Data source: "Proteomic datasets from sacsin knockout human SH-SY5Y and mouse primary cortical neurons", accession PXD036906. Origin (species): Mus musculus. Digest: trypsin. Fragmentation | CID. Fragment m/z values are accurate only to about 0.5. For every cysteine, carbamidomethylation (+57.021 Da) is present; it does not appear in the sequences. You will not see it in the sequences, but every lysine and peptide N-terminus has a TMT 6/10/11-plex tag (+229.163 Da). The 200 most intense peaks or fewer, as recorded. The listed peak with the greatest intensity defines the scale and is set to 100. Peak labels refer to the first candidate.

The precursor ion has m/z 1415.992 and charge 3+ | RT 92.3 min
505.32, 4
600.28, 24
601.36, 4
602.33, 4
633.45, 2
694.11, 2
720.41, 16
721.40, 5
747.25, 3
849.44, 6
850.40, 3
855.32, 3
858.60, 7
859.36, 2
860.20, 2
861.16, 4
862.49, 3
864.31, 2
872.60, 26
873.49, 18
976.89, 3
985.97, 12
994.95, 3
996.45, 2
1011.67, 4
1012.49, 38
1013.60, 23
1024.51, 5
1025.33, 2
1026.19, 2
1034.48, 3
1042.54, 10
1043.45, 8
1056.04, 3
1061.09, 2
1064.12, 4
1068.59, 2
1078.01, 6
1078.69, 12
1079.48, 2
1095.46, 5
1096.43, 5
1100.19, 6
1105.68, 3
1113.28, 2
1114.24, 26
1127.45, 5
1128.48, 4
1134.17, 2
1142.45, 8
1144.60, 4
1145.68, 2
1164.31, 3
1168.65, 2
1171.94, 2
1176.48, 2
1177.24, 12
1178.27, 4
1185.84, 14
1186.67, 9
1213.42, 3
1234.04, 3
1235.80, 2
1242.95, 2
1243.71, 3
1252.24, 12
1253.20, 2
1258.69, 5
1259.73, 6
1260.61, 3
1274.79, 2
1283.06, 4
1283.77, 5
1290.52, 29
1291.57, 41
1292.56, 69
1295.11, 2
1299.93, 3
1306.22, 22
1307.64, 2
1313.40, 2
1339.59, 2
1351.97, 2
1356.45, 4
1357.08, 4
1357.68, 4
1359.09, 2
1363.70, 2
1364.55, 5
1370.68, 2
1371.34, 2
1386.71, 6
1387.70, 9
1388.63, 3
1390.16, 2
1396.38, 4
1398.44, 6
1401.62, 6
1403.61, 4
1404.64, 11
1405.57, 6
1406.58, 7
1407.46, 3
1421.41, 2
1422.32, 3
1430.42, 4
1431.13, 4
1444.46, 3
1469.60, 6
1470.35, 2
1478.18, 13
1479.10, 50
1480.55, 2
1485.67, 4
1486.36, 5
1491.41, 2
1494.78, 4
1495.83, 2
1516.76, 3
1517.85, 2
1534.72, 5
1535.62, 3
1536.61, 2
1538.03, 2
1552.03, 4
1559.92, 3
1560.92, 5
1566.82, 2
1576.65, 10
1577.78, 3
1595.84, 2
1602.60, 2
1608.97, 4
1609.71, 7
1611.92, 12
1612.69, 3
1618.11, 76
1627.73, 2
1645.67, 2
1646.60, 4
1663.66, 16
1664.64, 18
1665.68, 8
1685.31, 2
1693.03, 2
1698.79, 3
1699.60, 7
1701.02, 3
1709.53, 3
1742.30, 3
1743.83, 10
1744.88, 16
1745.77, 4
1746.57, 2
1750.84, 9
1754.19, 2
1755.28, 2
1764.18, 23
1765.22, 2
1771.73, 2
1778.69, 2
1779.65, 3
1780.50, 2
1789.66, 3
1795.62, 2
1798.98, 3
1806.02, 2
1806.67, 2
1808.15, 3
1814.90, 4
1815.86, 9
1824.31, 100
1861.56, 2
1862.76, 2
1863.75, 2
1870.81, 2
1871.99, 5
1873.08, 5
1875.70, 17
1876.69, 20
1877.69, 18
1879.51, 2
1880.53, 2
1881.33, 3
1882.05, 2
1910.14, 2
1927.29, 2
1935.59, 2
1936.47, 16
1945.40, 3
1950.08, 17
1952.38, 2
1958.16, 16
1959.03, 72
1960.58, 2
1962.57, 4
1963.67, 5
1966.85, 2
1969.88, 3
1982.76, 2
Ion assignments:
| m/z | ion |
|---|---|
| 505.32 | y2 |
| 720.41 | y4 |
| 849.44 | y5 |
| 1012.49 | y6 |
| 1127.45 | y7 |
| 1290.52 | y8 |
| 1534.72 | y10 |
| 1663.66 | y11 |
| 1778.69 | y12 |
| 1875.70 | y13 |
| 1252.24 | y20^2+ |
| 1576.65 | y23^2+ |
| 1611.92 | y24^2+ |
| 1824.31 | y27^2+ |
| 1881.33 | y28^2+ |
| 1958.16 | y30^2+ |
| 1306.22 | y30^3+ |
| 600.28 | b4 |
| 747.25 | b5 |
| 1024.51 | b7 |
| 1095.46 | b8 |
| 1386.71 | b10 |
| 1743.83 | b11 |
| 872.60 | b11^2+ |
| 1969.88 | b13 |
| 985.97 | b13^2+ |
| 1078.69 | b15^2+ |
| 1114.24 | b16^2+ |
| 1142.45 | b17^2+ |
| 1292.56 | b20^2+ |
| 1479.10 | b23^2+ |
| 1618.11 | b25^2+ |
| 1764.18 | b27^2+ |
| 1645.67 | y11-H2O |
| 1177.24 | b18-H2O^2+ |
| 601.36 | b4 13C |
| 721.40 | y4 13C |
| 850.40 | y5 13C |
| 1013.60 | y6 13C |
| 1025.33 | b7 13C |
| 1128.48 | y7 13C |
| 1535.62 | y10 13C |
| 1664.64 | y11 13C |
| 1779.65 | y12 13C |
| 1876.69 | y13 13C |
Possible sequences:
- TPGDFNYAYQKPEN(+0.98)AAGSPDEEDYDYESQEK (toss-up)